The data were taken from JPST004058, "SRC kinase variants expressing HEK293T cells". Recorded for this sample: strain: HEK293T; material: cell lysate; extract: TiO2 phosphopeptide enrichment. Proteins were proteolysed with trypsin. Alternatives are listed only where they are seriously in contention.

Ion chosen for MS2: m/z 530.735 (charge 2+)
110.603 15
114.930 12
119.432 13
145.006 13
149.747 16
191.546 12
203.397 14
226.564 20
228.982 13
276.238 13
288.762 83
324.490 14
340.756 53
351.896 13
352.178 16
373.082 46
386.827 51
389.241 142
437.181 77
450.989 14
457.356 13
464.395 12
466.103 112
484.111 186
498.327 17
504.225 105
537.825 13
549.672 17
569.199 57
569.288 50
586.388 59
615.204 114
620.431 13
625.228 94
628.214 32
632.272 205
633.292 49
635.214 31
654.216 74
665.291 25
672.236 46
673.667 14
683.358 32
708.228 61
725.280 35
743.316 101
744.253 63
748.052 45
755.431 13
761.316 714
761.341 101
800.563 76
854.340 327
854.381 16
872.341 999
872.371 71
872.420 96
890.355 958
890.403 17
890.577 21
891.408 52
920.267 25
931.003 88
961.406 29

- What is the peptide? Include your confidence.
  GLEEY(ph)LEK, probability 98%

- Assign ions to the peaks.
  - internal-EY(ph), 373.082
- y3, 389.241
- y4, 632.272
- b5-H2O, 654.216
- b5, 672.236
- y5, 761.316
- y6-H2O, 872.341
- y6, 890.355

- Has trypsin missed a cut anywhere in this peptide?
  Zero.